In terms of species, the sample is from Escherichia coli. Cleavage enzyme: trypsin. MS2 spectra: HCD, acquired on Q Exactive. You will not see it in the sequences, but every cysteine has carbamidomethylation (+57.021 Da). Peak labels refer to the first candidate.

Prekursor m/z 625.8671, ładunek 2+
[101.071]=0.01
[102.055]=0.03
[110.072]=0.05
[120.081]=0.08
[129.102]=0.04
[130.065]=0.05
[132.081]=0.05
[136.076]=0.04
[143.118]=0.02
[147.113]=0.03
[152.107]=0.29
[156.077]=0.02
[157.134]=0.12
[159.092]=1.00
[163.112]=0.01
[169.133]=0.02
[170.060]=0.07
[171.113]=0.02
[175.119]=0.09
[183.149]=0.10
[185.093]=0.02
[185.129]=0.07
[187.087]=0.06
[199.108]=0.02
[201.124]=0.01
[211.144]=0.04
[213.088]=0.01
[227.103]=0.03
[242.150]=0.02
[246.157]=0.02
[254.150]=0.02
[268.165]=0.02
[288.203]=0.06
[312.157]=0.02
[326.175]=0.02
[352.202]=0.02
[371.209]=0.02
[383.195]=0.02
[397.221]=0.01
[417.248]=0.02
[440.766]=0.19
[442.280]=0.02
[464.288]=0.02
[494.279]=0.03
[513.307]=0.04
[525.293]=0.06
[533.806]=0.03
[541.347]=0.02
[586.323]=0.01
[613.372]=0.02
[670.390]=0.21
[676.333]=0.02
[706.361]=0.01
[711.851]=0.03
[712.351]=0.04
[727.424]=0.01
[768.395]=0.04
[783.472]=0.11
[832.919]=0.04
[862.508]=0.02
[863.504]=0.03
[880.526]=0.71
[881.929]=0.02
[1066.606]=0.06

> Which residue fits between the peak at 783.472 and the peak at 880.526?
A gap of 97.054 fits proline (P), residue mass 97.053.

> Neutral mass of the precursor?
Computed: 1249.720 Da. Method: (m/z − 1.00728) × 2.

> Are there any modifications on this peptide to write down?
Yes, the peptide is modified: crotonylation on K7.

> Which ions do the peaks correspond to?
175.12 (y1 +R) | 288.20 (y2 +L) | 417.25 (y3 +E) | 613.37 (y4 +K[+68.0262]) | 670.39 (y5 +G) | 783.47 (y6 +L) | 880.53 (y7 +P) | 440.77 (y7++) | 1066.61 (y8 +W) | 533.81 (y8++) | 185.13 (b2 +AL) | 371.21 (b3 +W) | 862.51 (y7-H2O) | 863.50 (y7-NH3) | 525.29 (y8-NH3++) | 157.13 (a2) | 143.12 (int LG-CO) | 171.11 (int LG) | 183.15 (int PL-CO) | 211.14 (int PL) | 254.15 (int GK[+68.0262]) | 268.17 (int PLG) | 383.20 (int GK[+68.0262]E) | 397.22 (int LWP) | 464.29 (int PLGK[+68.0262]) | 102.06 (imm E) | 159.09 (imm W)

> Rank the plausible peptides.
1. ALWPLGK[+68.0262]ELR - 99%